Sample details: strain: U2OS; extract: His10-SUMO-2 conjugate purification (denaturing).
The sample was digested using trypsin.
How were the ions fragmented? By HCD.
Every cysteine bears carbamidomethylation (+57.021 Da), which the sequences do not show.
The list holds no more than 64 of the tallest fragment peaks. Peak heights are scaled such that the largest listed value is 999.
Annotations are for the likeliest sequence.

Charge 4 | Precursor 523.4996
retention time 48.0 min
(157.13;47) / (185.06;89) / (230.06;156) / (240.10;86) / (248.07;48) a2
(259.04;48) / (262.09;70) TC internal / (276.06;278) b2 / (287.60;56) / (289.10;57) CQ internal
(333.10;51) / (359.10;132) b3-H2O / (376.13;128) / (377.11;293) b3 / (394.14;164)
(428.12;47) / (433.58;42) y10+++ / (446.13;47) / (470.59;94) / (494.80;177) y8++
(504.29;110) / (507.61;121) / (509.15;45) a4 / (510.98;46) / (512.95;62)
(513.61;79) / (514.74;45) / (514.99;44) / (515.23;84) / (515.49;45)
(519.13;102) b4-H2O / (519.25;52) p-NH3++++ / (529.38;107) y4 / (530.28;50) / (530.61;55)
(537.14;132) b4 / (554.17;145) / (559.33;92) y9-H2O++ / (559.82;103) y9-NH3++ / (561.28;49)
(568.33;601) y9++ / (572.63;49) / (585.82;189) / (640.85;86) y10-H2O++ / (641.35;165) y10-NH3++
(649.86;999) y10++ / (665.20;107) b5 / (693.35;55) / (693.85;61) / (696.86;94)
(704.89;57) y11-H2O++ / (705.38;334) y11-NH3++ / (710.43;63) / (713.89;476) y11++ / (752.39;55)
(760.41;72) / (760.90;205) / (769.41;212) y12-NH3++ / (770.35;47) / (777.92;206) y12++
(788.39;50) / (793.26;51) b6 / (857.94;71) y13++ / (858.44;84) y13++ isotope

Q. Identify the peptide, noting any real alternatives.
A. {"CDTCQQYFSRTDRLLK": "99%"}